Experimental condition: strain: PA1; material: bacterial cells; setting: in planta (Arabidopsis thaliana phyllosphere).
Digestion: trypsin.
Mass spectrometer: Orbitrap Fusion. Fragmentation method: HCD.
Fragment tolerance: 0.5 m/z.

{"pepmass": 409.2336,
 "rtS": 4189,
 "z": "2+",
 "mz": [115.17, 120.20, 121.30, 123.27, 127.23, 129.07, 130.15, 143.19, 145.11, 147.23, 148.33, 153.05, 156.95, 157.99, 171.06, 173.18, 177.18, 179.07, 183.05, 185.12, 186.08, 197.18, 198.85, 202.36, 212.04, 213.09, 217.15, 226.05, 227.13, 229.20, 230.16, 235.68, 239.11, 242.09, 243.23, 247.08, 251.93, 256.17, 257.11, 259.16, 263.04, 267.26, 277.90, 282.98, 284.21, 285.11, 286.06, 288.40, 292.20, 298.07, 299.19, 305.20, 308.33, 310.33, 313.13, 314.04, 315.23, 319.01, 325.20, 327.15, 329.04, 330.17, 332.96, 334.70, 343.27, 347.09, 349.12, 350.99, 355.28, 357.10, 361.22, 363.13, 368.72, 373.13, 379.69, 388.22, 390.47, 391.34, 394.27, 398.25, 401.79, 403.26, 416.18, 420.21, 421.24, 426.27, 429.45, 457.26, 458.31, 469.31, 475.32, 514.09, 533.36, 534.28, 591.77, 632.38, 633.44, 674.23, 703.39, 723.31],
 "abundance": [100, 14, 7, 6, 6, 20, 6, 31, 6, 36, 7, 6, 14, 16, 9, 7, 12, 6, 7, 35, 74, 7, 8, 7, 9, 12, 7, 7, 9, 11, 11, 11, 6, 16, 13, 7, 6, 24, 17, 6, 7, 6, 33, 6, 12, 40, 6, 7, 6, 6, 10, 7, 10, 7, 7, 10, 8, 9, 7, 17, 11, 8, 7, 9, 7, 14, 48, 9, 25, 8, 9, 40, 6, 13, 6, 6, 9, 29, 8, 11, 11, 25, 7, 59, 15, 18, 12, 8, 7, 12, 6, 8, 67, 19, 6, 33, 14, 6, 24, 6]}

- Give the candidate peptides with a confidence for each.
  (+43.01)-AAVLAAMK, good

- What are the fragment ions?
  147.23,y1 +K
349.12,y3 +AM
420.21,y4 +A
533.36,y5 +L
632.38,y6 +V
703.39,y7 +A
115.17,b1 +(+43.01)-A
186.08,b2 +A
285.11,b3 +V
398.25,b4 +L
469.31,b5 +A
129.07,y1-H2O
157.99,a2
421.24,y4 isotope
534.28,y5 isotope
633.44,y6 isotope

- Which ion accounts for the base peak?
  That peak, m/z 115.17, is b1: the first residue (A), charge 1+.